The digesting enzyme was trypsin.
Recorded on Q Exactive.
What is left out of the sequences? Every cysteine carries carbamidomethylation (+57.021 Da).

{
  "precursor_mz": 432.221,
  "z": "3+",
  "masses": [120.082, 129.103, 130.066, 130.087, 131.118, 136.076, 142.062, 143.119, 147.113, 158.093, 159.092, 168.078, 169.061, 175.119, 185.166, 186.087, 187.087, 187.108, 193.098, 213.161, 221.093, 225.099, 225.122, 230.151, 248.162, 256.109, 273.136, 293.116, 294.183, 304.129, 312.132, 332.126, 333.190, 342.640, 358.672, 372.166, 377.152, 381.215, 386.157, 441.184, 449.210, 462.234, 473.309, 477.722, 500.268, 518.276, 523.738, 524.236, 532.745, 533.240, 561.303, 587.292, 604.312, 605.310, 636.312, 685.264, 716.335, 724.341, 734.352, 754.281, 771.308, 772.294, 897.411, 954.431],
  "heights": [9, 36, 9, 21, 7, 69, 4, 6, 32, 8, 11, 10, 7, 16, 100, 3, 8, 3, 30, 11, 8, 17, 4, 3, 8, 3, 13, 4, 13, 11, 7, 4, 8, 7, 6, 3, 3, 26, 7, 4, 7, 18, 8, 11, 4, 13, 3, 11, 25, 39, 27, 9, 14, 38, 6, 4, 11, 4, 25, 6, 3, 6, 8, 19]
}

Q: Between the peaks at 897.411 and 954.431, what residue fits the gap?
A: Delta = 57.020; match: glycine (G) (residue mass 57.021).

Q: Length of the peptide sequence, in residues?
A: It contains 11 residues.

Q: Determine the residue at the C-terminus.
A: Lysine, K.

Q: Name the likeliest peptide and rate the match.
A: VIQGYESHSFK (confident, 99%)

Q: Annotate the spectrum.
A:
120.082  Imm-F
129.103  y1-H2O
130.087  y1-NH3
136.076  Imm-Y
147.113  y1
158.093  int. QG-CO
185.166  a2
186.087  int. QG
193.098  int. GY-CO
213.161  b2
221.093  int. GY
225.099  int. SH
293.116  int. YE
294.183  y2
312.132  int. SHS
358.672  y6-H2O 2+
372.166  int. HSF
381.215  y3
449.210  y7 2+
462.234  int. IQGY
477.722  y8 2+
500.268  y4-H2O
518.276  y4
532.745  y9-H2O 2+
533.240  y9-NH3 2+
561.303  b5
587.292  y5-H2O
605.310  y5
716.335  y6-H2O
734.352  y6
897.411  y7
954.431  y8